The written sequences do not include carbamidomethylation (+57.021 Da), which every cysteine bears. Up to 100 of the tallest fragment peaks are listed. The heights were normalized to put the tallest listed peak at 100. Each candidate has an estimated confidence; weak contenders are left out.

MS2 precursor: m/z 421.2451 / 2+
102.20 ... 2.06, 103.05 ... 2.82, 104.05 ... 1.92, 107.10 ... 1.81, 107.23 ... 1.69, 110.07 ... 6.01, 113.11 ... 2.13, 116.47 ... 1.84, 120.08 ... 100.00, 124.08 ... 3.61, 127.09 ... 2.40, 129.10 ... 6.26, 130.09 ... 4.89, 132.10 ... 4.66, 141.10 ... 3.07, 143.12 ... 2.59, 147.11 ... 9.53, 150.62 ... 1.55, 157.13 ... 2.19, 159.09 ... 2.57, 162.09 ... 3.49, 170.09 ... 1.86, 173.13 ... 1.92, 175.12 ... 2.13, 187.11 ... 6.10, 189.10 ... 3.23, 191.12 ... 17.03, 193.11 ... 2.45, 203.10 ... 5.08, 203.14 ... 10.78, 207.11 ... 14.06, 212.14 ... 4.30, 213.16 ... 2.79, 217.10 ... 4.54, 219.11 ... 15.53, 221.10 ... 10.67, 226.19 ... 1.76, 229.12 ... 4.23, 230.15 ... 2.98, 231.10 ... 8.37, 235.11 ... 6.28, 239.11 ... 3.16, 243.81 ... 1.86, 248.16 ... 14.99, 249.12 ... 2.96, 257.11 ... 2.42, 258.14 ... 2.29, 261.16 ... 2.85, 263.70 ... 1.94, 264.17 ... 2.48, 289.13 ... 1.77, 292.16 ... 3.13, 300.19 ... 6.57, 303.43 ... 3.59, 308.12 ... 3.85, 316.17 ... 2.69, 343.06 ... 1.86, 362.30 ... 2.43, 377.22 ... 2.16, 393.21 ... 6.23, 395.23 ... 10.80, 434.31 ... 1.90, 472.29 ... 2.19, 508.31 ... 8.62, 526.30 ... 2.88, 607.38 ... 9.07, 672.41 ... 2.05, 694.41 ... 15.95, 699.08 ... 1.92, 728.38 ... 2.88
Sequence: FSVLFTK (very strong, 99%)
Modifications: none
Molecular formula: C42H64N8O10
Precursor mass error: +1.3 ppm
Protein match: Alpha-2-HS-glycoprotein (AHSG, P12763)
Residues: 125-131
Taxon: Bos taurus
Termini: one end was not made by the enzyme
Fragment matches:
mz,ion
120.08,immonium F
129.10,y1-H2O
130.09,y1-NH3
147.11,y1
187.11,SV internal
207.11,a2
213.16,VL internal
217.10,b2-H2O
230.15,y2-H2O
235.11,b2
248.16,y2
249.12,FT internal
261.16,LF internal
300.19,SVL internal
316.17,b3-H2O
377.22,y3-H2O
395.23,y3
508.31,y4
607.38,y5
694.41,y6

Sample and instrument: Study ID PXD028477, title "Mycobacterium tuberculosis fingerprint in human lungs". Species listed for the study: Homo sapiens and Mycobacterium tuberculosis H37Rv. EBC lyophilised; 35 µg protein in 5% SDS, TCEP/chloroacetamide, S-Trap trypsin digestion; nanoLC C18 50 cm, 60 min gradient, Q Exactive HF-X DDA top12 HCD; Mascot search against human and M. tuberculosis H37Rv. Experimental condition: material: exhaled breath condensate; extract: total protein, trypsin digest. Proteolysis was carried out with trypsin. Instrument of acquisition: Q Exactive HF-X.